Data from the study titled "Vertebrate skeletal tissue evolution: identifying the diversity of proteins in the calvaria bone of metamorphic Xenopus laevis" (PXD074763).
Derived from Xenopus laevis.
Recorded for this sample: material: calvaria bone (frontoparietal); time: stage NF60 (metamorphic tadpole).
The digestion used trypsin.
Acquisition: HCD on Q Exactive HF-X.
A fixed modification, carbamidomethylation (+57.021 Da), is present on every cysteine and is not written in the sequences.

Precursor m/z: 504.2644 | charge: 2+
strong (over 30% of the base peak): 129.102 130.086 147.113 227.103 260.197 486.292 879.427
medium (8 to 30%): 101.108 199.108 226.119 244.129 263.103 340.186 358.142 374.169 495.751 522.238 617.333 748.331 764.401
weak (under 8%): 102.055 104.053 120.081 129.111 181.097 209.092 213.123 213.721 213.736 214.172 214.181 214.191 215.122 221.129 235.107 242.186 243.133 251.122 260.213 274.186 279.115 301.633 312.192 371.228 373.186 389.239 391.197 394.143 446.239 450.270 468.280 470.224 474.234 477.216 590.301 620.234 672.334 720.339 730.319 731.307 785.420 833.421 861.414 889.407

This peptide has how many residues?
Peptide length = 8 residues.

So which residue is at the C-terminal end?
K (lysine).

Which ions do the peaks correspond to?
101.11 [a1]; 102.06 [immonium E]; 104.05 [immonium M]; 120.08 [immonium F]; 129.10 [y1-H2O]; 130.09 [y1-NH3]; 147.11 [y1]; 226.12 [b2-H2O]; 227.10 [b2-NH3]; 235.11 [internal DF-CO]; 242.19 [y2-H2O]; 243.13 [internal EI]; 244.13 [b2]; 251.12 [internal FM-CO]; 260.20 [y2]; 263.10 [internal DF]; 279.12 [internal FM]; 301.63 [b5-NH3²⁺]; 340.19 [internal PEI]; 358.14 [internal MPE]; 371.23 [y3-H2O]; 373.19 [b3-H2O]; 374.17 [b3-NH3]; 389.24 [y3]; 391.20 [b3]; 394.14 [internal DFM]; 468.28 [y4-H2O]; 486.29 [y4]; 495.75 [p-NH3²⁺]; 522.24 [b4]; 617.33 [y5]; 720.34 [a6]; 730.32 [b6-H2O]; 731.31 [b6-NH3]; 748.33 [b6]; 764.40 [y6]; 833.42 [a7]; 861.41 [b7]; 879.43 [y7]

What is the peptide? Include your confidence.
1. KDFMPEIK | almost certain, 99%

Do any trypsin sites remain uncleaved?
The chain stayed uncut after K1, which makes 1.

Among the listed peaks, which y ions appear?
y1, y2, y3, y4, y5, y6 and y7.

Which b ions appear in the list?
b2, b3, b4, b6 and b7.

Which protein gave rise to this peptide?
Prothrombin (LOC443652, Q6GNK4), residues 250 to 257 (other genes whose proteins hold it: 2).